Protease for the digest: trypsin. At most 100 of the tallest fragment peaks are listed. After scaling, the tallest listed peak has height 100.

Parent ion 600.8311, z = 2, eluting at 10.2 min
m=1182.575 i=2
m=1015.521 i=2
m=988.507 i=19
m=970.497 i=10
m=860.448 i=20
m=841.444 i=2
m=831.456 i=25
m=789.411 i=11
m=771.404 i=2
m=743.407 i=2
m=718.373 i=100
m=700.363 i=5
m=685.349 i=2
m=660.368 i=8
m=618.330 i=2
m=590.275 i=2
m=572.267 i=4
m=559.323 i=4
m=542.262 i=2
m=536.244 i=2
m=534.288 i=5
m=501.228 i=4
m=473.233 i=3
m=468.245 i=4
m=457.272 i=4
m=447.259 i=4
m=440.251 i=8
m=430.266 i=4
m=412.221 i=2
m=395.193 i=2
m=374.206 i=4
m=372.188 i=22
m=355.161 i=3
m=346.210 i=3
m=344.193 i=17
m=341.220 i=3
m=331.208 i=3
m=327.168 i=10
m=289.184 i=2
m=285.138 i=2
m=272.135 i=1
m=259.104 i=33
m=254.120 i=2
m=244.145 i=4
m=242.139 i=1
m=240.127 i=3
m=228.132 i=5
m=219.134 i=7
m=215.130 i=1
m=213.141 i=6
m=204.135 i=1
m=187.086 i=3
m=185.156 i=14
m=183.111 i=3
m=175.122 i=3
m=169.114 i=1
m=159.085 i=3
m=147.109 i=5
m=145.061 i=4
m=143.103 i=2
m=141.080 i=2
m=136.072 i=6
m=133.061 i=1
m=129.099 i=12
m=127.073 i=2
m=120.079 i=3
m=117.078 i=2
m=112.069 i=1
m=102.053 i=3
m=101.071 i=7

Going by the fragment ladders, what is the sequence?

Precursor: m/z 600.8311; charge: 2+; neutral mass: 1199.648 Da.

Stepping through the y ions from the C-terminus, beginning from water plus a proton (19.018):
y1 175.122: +156.104 = R
y ion 331.208: +156.086 = a gap that may be R, or G + V (this step gives no order)
y ion 559.323: +228.115 = a gap that may be D + L/I, or E + V (this step gives no order)
y ion 660.368: +101.045 = T
y ion 789.411: +129.043 = E
y ion 860.448: +71.037 = A
y ion 988.507: +128.059 = Q
From the final y ion to the full peptide (MH+): 212.15 = a gap that may be L/I + V (this step gives no order)

Starting from a proton (1.007), the b series reads from the N-terminus:
b ion 341.220: +340.213 = a gap (residues unknown)
b ion 771.404: +430.184 = a gap (residues unknown)

The complement of y 559.323 lies 129.06 from b 771.404: E
The complement of y 331.208 lies 99.05 from b 771.404: V

Putting the steps together: [212.15]QAETEV[156.086]R. This is not a full sequence.

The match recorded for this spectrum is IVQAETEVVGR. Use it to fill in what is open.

- IV: calculated 212.152, observed 212.15
- VG: calculated 156.090, observed 156.086
Its calculated mass is 1199.651 Da, and the precursor gives 1199.648.

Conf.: near certain
Identified fragments: [(101.071, "imm Q"), (175.122, "y1"), (331.208, "y3"), (341.220, "b3"), (559.323, "y5"), (660.368, "y6"), (771.404, "b7"), (789.411, "y7"), (860.448, "y8"), (970.497, "y9-H2O"), (988.507, "y9")]